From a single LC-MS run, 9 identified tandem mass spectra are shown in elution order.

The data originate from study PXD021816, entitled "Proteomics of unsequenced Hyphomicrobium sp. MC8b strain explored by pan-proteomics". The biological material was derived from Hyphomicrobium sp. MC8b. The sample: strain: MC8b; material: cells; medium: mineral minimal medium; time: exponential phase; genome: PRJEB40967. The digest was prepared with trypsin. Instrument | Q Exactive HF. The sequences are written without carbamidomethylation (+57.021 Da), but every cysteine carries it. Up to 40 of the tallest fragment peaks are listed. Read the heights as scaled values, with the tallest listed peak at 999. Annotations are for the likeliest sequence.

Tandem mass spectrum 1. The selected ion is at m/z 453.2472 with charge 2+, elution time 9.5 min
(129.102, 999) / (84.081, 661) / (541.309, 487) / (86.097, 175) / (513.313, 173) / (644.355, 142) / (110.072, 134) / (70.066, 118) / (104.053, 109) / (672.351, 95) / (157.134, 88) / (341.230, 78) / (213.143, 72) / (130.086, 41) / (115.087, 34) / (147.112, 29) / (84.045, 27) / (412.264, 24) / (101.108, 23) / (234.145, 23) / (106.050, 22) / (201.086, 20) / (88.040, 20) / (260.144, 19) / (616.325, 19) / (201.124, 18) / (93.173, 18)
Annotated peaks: immonium E-H2O at 84.045, immonium K-NH3 at 84.081, immonium L/I at 86.097, y1-H2O at 88.040, immonium K at 101.108, immonium M at 104.053, y1 at 106.050, a2 at 157.134, y2 at 234.145, b3 at 341.230, b4 at 412.264, a5 at 513.313, b5 at 541.309, a6 at 644.355, b6 at 672.351
Assignment: AIRAEMKS (confidence 0.98)
Molecular formula: C37H68N12O12S
Precursor error: -0.2 ppm

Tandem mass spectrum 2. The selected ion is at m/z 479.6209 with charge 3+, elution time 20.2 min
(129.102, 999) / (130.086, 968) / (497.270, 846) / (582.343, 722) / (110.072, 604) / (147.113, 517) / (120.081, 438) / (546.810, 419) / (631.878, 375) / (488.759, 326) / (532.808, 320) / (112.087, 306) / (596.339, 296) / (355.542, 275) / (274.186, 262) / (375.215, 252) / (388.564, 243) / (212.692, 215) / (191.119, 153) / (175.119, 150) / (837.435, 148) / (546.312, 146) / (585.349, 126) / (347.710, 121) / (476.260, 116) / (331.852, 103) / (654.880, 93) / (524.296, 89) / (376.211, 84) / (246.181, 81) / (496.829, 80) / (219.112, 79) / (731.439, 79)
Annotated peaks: immonium H at 110.072, immonium R-NH3 at 112.087, immonium F at 120.081, y1-H2O at 129.102, y1-NH3 at 130.086, y1 at 147.113, a2 at 191.119, b2 at 219.112, y2 at 246.181, b3 at 375.215, b8-NH3^2 at 488.759, b8^2 at 497.270, b9^2 at 546.810, b5 at 585.349, b10^2 at 596.339, b7 at 837.435
Assignment: AFRPLHDRVVVK (confidence 0.99)
Molecular formula: C66H109N21O15
Precursor error: -0.2 ppm
Source protein: Co-chaperonin GroES (groES, N0BFQ5)
Residues: 2-13

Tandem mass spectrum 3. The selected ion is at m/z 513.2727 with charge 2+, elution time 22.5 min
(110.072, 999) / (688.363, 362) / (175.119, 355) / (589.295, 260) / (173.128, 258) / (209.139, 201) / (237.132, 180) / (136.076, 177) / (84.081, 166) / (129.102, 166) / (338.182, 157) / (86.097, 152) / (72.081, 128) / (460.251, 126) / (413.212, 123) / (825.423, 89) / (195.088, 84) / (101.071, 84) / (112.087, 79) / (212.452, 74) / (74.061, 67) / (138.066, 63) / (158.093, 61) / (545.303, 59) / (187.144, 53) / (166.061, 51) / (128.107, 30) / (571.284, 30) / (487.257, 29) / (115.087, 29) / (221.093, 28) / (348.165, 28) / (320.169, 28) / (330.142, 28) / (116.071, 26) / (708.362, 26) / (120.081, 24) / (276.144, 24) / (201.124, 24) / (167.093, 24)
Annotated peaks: immonium V at 72.081, a1 at 74.061, immonium L/I at 86.097, immonium H at 110.072, immonium R-NH3 at 112.087, y1-NH3 at 158.093, a2 at 173.128, y1 at 175.119, b2 at 201.124, b3-H2O at 320.169, y3-NH3 at 330.142, b3 at 338.182, y7^2 at 413.212, y4 at 460.251, y5-H2O at 571.284, y5 at 589.295, y6 at 688.363, y7 at 825.423
Assignment: TVHVELGDR (confidence 0.99)
Molecular formula: C43H72N14O15
Precursor error: +0.7 ppm
Source protein: Multifunctional fusion protein (aroK, A0A1I7NS25)
Residues: 253-261

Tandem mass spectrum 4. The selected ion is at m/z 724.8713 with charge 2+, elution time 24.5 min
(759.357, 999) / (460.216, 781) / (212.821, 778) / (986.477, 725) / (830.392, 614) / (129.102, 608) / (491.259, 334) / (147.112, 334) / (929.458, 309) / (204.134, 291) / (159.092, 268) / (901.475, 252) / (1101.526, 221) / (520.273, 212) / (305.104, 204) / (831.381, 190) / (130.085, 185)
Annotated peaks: y1-H2O at 129.102, y1-NH3 at 130.085, y1 at 147.112, b4 at 460.216, y5 at 520.273, b7 at 759.357, b8 at 830.392, y9-NH3 at 901.475, b9 at 929.458, b10 at 986.477
Assignment: RSTDALDAVGNTTK (confidence 0.90)
Molecular formula: C58H101N19O24
Precursor error: +0.9 ppm

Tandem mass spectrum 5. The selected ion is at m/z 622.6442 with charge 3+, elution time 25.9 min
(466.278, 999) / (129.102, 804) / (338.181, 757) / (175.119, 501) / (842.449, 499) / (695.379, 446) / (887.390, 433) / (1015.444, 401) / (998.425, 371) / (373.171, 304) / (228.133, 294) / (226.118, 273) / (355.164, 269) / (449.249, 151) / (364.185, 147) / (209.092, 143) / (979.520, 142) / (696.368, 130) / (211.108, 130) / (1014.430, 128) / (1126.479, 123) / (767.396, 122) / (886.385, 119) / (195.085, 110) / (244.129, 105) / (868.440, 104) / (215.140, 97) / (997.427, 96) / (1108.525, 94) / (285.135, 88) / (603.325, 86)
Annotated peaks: y1 at 175.119, b2-H2O at 226.118, b2 at 244.129, int. HF at 285.135, b3-H2O at 355.164, b3 at 373.171, y4-NH3 at 449.249, y4 at 466.278, y6 at 695.379, y7 at 842.449, y8 at 979.520
Assignment: DKEISADQHFTQPPPR (confidence 0.90)
Molecular formula: C81H124N24O27
Precursor error: +2.1 ppm

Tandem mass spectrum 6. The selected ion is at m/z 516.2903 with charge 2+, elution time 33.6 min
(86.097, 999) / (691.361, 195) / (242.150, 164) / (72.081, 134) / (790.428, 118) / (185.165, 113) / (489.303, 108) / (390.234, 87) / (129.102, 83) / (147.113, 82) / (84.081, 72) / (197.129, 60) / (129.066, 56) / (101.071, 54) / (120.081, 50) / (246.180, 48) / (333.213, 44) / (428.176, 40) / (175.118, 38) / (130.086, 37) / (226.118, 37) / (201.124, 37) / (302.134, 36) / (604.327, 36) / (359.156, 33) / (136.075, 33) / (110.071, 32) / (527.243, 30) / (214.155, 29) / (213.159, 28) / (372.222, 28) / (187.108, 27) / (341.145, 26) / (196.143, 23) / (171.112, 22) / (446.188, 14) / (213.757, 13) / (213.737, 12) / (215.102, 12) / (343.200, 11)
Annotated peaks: immonium V at 72.081, immonium K-NH3 at 84.081, immonium L/I at 86.097, a2 at 101.071, b2 at 129.066, y1-H2O at 129.102, y1-NH3 at 130.086, y1 at 147.113, int. IV-CO at 185.165, int. VS at 187.108, int. IV at 213.159, a3 at 214.155, int. DV at 215.102, b3 at 242.150, y2 at 246.180, int. VSD at 302.134, y3 at 333.213, int. VGSV at 343.200, int. SDVG at 359.156, y4-H2O at 372.222, y4 at 390.234, y5 at 489.303, y6 at 604.327, y7 at 691.361, y8 at 790.428
Assignment: GAIVSDVGSVK (confidence 0.99)
Molecular formula: C44H78N12O16
Precursor error: +0.2 ppm

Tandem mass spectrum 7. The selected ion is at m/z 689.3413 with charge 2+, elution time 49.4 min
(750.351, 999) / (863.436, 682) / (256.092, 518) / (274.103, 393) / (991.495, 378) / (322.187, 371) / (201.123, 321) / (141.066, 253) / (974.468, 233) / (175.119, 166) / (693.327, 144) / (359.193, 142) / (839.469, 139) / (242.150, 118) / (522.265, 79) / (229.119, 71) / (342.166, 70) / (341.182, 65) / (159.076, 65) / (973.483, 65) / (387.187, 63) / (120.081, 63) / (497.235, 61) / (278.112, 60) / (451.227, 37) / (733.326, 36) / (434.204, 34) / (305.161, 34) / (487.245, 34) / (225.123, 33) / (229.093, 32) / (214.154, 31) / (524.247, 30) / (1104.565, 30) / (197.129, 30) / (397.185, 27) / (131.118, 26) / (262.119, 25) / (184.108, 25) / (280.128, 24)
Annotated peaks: immonium F at 120.081, b2-H2O at 141.066, b2 at 159.076, y1 at 175.119, int. DI-CO at 201.123, int. IQ-CO at 214.154, int. GGN at 229.093, int. DI at 229.119, int. IQ at 242.150, b3-H2O at 256.092, b3 at 274.103, y2-NH3 at 305.161, y2 at 322.187, a4 at 359.193, b4 at 387.187, y3-NH3 at 434.204, y3 at 451.227, y9-H2O^2 at 487.245, b5-H2O at 497.235, y4 at 522.265, y6 at 693.327, y7-NH3 at 733.326, y7 at 750.351, y8 at 863.436, y9-H2O at 973.483, y9-NH3 at 974.468, y9 at 991.495
Assignment: GTDIQLGGNAEFR (confidence 0.99)
Molecular formula: C58H92N18O21
Precursor error: -0.3 ppm

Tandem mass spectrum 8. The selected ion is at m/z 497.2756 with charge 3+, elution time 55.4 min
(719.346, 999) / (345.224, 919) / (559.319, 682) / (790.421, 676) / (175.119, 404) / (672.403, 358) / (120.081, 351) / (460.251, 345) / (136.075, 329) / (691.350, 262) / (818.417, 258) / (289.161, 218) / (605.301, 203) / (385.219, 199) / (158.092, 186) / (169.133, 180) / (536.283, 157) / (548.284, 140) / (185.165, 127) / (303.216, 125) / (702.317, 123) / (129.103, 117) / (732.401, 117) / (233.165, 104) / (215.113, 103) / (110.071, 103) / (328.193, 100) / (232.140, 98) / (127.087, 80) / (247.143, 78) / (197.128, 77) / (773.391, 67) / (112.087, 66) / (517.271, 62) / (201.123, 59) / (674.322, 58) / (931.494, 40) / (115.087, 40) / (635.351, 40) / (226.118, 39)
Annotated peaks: immonium R-NH3 at 112.087, b2-NH3^2 at 120.081, immonium Y at 136.075, y1-NH3 at 158.092, y1 at 175.119, y2-NH3 at 215.113, y2 at 232.140, y3 at 345.224, b3 at 385.219, y4 at 460.251, b4 at 548.284, y5 at 559.319, b5 at 605.301, y6 at 672.403, a6 at 691.350, b6-NH3 at 702.317, b6 at 719.346, a7 at 790.421, b7 at 818.417, b8 at 931.494
Assignment: RVEYGNVIVDLGR (confidence 0.99)
Molecular formula: C65H108N20O20
Precursor error: +0.1 ppm

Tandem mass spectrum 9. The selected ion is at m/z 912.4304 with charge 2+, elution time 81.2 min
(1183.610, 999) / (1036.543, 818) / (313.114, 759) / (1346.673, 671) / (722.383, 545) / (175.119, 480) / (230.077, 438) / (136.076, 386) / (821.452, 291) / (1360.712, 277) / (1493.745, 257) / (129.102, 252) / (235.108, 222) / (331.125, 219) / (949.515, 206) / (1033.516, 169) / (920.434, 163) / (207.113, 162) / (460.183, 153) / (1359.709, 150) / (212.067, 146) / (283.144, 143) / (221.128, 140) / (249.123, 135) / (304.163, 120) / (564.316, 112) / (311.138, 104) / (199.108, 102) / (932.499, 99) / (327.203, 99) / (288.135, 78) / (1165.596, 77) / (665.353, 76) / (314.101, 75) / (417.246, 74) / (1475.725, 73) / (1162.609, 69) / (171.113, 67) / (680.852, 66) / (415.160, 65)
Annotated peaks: immonium Y at 136.076, y1 at 175.119, int. FS-CO at 207.113, b2-H2O at 212.067, int. TF-CO at 221.128, b2 at 230.077, int. FS at 235.108, int. TF at 249.123, int. FY-CO at 283.144, y2 at 304.163, int. FY at 311.138, b3-H2O at 313.114, b3-NH3 at 314.101, b3 at 331.125, y3 at 417.246, b4-H2O at 460.183, y4 at 564.316, y6 at 722.383, y7 at 821.452, y8 at 949.515, y9 at 1036.543, y10-H2O at 1165.596, y10 at 1183.610, y11 at 1346.673, y12-H2O at 1475.725, y12 at 1493.745
Assignment: NDTFYFSQVGTFIER (confidence 0.99)
Molecular formula: C84H118N20O26
Precursor error: -3.5 ppm
Source protein: Uncharacterized conserved protein, Alpha-E superfamily (SAMN04488557_3097, A0A1I7NRL4)
Residues: 156-170